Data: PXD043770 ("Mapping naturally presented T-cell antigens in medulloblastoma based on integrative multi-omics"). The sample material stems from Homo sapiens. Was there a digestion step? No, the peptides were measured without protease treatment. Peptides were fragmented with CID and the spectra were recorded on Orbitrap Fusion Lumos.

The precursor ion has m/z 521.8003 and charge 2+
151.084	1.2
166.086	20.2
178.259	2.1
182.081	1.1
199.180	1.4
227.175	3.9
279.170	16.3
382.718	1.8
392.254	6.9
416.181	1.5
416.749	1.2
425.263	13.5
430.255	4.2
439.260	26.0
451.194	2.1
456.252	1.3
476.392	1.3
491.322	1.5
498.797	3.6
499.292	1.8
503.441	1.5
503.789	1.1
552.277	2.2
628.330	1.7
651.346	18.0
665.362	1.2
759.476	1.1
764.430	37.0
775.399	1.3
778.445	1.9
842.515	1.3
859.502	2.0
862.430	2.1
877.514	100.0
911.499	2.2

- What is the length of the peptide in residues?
  Number of residues: 9.

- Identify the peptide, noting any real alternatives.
  AETHIVLLF (99%)

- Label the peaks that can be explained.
  b8 (877.514), b7 (764.430), b8^2 (439.260), y1 (166.086), b6 (651.346), y2 (279.170), y3 (392.254), b8-H2O^2 (430.255), int. LL (227.175), b5 (552.277), b8-H2O (859.502), b7^2 (382.718), y4 (491.322), int. LL-CO (199.180), y7 (842.515)
Further peaks fit a co-eluting peptide: ALLDSQFSY (2+), giving y1 (182.081), y3 (416.181), b6 (628.330), b7 (775.399), b8 (862.430)